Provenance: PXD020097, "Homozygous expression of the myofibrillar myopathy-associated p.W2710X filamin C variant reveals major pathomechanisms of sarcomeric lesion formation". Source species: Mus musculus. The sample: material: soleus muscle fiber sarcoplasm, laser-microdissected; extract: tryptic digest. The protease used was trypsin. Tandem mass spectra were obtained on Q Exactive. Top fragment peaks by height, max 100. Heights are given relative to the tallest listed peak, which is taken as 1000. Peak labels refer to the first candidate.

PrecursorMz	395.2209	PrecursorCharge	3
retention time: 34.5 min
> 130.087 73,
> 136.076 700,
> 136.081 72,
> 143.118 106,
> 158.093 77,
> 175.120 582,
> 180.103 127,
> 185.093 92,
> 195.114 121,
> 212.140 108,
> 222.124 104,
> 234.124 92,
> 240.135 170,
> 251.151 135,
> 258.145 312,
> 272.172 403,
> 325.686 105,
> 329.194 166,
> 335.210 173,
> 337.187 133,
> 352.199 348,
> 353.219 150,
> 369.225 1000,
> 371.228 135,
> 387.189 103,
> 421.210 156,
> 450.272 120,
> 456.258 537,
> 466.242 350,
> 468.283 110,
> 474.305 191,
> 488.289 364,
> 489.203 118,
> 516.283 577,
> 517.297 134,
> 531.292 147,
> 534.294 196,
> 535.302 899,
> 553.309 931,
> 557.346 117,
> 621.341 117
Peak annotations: 175.120: y1 +R, 272.172: y2 +P, 369.225: y3 +P, 456.258: y4 +S, 553.309: y5 +P, 325.686: y6 2+ +P, 258.145: b2 +EK, 371.228: b3 +L, 534.294: b4 +Y, 158.093: y1-NH3, 352.199: y3-NH3, 535.302: y5-H2O, 240.135: b2-H2O, 353.219: b3-H2O, 516.283: b4-H2O, 185.093: int(PS), 195.114: int(PP), 136.076: imm. Y
Proposed peptide: EKLYPPSPPR [confident]
Modified residues: none | Formula: C55H86N14O15 | Share of listed intensity explained: 69% | Cleavages seen: 8 of 9 | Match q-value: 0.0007 | Protein: Titin (Ttn, A2ASS6) | Species: Mus musculus | Neutral mass: 1182.641 Da | Order not shown by the fragments: E1-K2